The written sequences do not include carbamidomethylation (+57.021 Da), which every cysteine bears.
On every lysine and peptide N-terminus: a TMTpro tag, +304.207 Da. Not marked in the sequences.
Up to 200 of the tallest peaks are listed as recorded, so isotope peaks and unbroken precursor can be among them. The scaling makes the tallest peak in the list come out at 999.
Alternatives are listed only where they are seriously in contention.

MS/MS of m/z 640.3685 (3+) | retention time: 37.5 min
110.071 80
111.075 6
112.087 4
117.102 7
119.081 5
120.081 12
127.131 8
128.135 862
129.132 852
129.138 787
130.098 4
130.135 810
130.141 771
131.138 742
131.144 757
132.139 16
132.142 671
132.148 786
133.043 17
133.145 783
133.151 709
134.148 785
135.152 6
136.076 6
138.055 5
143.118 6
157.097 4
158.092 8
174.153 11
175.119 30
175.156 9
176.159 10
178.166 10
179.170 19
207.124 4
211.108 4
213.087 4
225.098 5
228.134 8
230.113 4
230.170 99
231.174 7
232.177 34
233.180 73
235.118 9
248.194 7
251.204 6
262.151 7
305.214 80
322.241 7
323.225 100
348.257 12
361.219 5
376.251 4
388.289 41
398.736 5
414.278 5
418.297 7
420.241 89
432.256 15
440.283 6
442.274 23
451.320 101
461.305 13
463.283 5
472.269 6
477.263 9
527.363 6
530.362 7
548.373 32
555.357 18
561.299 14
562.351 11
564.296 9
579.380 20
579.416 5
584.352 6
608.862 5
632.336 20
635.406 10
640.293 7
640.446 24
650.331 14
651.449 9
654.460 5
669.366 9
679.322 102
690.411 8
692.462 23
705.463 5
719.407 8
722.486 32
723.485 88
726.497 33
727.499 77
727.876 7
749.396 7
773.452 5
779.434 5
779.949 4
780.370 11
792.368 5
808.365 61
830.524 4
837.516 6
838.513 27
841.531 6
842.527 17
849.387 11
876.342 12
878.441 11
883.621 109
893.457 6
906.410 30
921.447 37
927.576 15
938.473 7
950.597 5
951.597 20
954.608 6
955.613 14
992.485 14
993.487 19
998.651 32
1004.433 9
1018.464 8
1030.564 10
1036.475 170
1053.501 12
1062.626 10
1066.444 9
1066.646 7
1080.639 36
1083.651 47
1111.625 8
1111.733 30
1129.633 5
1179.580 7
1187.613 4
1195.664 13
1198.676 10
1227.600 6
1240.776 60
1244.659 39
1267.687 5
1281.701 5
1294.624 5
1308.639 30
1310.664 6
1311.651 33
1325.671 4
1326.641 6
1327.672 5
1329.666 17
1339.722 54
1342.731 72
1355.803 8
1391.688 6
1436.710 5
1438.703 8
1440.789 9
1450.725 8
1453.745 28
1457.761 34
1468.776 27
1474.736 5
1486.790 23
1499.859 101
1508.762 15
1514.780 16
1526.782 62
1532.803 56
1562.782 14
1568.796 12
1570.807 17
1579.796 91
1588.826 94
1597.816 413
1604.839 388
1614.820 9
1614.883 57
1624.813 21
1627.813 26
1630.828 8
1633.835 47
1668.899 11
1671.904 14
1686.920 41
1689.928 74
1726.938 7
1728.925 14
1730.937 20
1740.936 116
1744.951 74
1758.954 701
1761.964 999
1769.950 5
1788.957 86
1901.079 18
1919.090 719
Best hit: N(+0.98)GSDELDKK
Confidence: likely, 80%
Also possible: another sequence or form (unlikely, 20%)
Neutral mass: 1918.084 Da
Fragment assignments:
451.320	y1+
883.621	y2+
998.651	y3+
1111.733	y4+
1240.776	y5+
1355.803	y6+
1499.859	y8+
420.241	b1+
477.263	b2+
564.296	b3+
679.322	b4+
808.365	b5+
921.447	b6+
1036.475	b7+
1468.776	b8+
1018.464	b7-H2O+
780.370	a5+
893.457	a6+
1440.789	a8+
1919.090	precursor+
305.214	tag ion
127.131	reporter
128.135	reporter
129.132	reporter
129.138	reporter
130.135	reporter
130.141	reporter
131.138	reporter
131.144	reporter
132.139	reporter
132.142	reporter
132.148	reporter
133.145	reporter
133.151	reporter
134.148	reporter
135.152	reporter

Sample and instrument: The sample was obtained from Rattus norvegicus. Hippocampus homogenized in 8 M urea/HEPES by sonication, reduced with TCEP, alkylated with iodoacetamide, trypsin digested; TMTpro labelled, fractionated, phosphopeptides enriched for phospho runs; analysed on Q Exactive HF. Experimental condition: material: hippocampus; time: aged (70 weeks old at start); tmt mix: ethanol gavage and water gavage rats; fraction: 18. The protease here was trypsin. Acquisition instrument: Q Exactive HF.